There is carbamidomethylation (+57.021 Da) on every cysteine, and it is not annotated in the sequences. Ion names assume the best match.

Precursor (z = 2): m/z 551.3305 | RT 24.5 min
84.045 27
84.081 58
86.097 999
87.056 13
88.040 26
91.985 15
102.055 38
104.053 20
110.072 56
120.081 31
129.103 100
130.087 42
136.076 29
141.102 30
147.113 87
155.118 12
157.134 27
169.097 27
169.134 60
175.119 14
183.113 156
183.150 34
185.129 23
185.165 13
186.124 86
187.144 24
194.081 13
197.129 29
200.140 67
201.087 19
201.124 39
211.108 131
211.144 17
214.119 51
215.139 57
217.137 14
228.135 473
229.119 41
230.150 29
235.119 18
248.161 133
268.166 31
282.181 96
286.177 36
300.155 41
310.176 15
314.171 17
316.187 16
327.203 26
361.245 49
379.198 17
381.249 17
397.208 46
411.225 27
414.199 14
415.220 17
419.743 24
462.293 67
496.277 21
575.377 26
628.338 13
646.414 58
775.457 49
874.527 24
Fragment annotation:
147.113 y1+
248.161 y2+
361.245 y3+
462.293 y4+
575.377 y5+
646.414 y6+
775.457 y7+
874.527 y8+
228.135 b2+
327.203 b3+
129.103 y1-H2O+
130.087 y1-NH3+
230.150 y2-H2O+
211.108 b2-NH3+
310.176 b3-NH3+
200.140 a2+
157.134 int. AI-CO
185.129 int. AI
186.124 int. NV-CO
187.144 int. IT-CO
197.129 int. IT-H2O
201.087 int. EA
201.124 int. VE-CO
214.119 int. NV
215.139 int. IT
229.119 int. VE
268.166 int. AIT-H2O
286.177 int. AIT
300.155 int. VEA
314.171 int. EAI
316.187 int. TIT
414.199 int. NVEA
415.220 int. EAIT
84.045 Imm-E-H2O
84.081 Imm-K-NH3
86.097 Imm-L/I
87.056 Imm-N
102.055 Imm-E
Peptide matches: {"LNVEAITITK": "99%"}
PTMs: none
Molecular formula: C49H88N12O16
Theoretical neutral mass: 1100.6441 Da
Error: +2.1 ppm
Matched intensity: 78%
Bond coverage: 8 of 9
Observed mass: 1100.646 Da
Residues the ladder does not order: L1-N2

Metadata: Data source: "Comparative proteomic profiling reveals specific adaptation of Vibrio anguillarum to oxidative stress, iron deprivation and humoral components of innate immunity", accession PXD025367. Conditions of this sample: organism: Vibrio anguillarum. Cleaved with trypsin. Instrument: Q Exactive, HCD.